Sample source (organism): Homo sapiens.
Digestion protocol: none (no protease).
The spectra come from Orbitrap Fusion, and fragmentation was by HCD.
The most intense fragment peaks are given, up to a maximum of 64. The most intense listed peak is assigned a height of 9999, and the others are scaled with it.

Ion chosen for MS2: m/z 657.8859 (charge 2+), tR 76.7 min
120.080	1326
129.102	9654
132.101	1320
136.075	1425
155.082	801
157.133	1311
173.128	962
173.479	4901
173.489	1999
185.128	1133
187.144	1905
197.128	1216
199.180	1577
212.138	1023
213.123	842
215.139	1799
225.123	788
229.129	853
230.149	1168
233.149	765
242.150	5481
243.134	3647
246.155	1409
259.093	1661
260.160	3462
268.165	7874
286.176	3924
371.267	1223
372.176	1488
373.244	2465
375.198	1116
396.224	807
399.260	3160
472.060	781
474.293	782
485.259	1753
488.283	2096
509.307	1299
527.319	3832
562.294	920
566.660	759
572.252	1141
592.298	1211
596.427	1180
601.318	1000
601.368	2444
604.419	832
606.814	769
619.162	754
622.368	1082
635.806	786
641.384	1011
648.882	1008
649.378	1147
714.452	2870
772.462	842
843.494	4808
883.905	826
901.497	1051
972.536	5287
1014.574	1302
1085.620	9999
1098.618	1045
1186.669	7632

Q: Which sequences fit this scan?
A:
- KTLEEILLERA | 99%

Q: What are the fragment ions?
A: b2-H2O+ 212.138, b2-NH3+ 213.123, y2-NH3+ 229.129, b2+ 230.149, y2+ 246.155, internal-LEE 372.176, y3+ 375.198, internal-LEEI 485.259, y4+ 488.283, b5+ 601.318, y5+ 601.368, precursor-H2O++ 648.882, precursor-NH3++ 649.378, y6+ 714.452, y7+ 843.494, y8+ 972.536, y9+ 1085.620, y10+ 1186.669

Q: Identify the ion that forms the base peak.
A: The peak at m/z 1085.620 belongs to y9+, i.e. the last 9 residues (LEEILLERA), charge 1+.

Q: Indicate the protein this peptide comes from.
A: Zinc finger CCCH domain-containing protein 11A (ZC3H11A, O75152), residues 359 to 369.

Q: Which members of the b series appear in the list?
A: b2 and b5.